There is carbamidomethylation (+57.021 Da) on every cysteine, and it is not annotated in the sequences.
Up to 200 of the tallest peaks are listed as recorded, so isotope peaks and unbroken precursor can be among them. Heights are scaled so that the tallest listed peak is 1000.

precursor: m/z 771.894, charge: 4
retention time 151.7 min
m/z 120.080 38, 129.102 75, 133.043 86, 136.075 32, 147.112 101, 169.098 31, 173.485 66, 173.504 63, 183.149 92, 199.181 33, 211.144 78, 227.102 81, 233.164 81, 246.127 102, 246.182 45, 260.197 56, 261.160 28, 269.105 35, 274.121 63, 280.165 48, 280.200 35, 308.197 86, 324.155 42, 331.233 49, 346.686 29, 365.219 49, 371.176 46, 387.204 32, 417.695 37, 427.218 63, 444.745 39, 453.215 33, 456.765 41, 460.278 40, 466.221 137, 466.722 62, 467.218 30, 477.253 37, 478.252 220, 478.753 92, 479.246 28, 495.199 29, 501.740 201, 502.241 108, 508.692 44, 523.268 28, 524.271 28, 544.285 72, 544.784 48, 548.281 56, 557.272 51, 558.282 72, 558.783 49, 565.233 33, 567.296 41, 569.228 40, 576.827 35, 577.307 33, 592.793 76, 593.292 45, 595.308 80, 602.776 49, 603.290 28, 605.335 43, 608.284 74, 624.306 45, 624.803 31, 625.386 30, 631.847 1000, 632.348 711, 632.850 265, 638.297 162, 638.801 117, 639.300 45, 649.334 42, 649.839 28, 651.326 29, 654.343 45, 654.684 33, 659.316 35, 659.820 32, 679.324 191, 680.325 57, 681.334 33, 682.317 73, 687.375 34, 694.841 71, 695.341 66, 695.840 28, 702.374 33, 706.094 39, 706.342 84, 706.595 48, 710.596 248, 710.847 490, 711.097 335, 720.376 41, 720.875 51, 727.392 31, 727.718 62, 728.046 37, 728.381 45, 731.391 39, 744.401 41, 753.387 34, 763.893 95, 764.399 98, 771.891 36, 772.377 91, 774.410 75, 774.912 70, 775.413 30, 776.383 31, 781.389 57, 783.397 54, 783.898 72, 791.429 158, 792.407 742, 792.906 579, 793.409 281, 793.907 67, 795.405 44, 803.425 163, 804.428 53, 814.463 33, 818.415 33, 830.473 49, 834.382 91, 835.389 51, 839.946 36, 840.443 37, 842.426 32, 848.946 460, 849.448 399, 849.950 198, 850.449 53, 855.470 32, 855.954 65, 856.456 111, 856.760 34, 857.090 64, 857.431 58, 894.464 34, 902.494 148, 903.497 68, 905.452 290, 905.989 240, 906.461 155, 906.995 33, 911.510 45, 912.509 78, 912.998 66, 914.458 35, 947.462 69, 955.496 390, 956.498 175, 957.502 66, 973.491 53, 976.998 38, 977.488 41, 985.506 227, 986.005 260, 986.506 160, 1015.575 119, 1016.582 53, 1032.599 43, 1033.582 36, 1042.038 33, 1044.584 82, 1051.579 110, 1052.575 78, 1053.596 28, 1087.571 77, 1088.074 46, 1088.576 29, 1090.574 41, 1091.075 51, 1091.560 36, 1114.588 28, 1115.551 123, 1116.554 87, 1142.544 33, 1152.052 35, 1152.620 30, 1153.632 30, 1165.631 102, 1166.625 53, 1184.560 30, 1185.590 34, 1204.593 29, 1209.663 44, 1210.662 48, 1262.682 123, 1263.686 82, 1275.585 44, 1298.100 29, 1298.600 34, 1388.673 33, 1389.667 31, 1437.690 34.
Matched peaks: 129.102 y1-18 | 133.043 imm. C(cam) | 147.112 y1 | 169.098 b2 | 260.197 y2 | 324.155 int. PEP | 331.233 y3 | 371.176 int. PLC | 387.204 int. LCL | 453.215 b8^2+ | 460.278 y4 | 479.246 int. IHMP | 495.199 int. HMPE | 501.740 b9^2+ | 502.241 b9^2+ iso1 | 548.281 b5 | 558.282 b10^2+ | 558.783 b10^2+ iso1 | 576.827 y10^2+ | 605.335 y11^2+ | 608.284 int. PEIHM | 638.297 b11^2+ | 638.801 b11^2+ iso1 | 639.300 b11^2+ iso2 | 651.326 a6 | 679.324 b6 | 680.325 b6 iso1 | 681.334 b6 iso2 | 694.841 b12^2+ | 695.341 b12^2+ iso1 | 695.840 b12^2+ iso2 | 702.374 y6 | 720.376 y13^2+ | 720.875 y13^2+ iso1 | 727.392 y20^3+ | 763.893 y14^2+ | 764.399 y14^2+ iso1 | 771.891 p^4+ | 776.383 b7 | 783.397 y15-18^2+ | 783.898 y15-17^2+ | 792.407 y15^2+ | 792.906 y15^2+ iso1 | 793.409 y15^2+ iso2 | 793.907 y15^2+ iso3 | 803.425 y7 | 804.428 y7 iso1 | 839.946 y16-18^2+ | 840.443 y16-18^2+ iso1 | 848.946 y16^2+ | 849.448 y16^2+ iso1 | 849.950 y16^2+ iso2 | 850.449 y16^2+ iso3 | 902.494 y8 | 903.497 y8 iso1 | 976.998 y18-17^2+ | 985.506 y18^2+ | 986.005 y18^2+ iso1 | 986.506 y18^2+ iso2 | 1015.575 y9 | 1016.582 y9 iso1 | 1042.038 y19^2+ | 1090.574 y20^2+ | 1091.075 y20^2+ iso1 | 1115.551 b10 | 1116.554 b10 iso1 | 1209.663 y11 | 1210.662 y11 iso1 | 1275.585 b11 | 1388.673 b12 | 1389.667 b12 iso1
Peptide: APEIHMPEPLCLIGSTEGHLVTNQEALK
Posterior probability: 99%
Not ruled out: nothing close
Mods: only the fixed ones
Theoretical neutral mass: 3083.5420 Da
Intensity explained: 41%
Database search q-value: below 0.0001
Organism: Mus musculus
Order not shown by the fragments: A1-P2, E3-H5, T16-E17, N23-Q24
Probable second peptide in the scan: FIPLSEPAPVPPIPNEQQLAR/3 at m/z 771.76, with 261.160 b2 | 687.375 b6 | 744.401 y6 | 955.496 y8 | 1051.579 b10 | 1165.631 y10 | 1262.682 y11

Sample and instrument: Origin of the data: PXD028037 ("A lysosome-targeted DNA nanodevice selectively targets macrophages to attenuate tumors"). Organism(s): Mus musculus. Proteolytic enzyme: trypsin. Fragmentation by HCD; spectra measured on Orbitrap Fusion Lumos.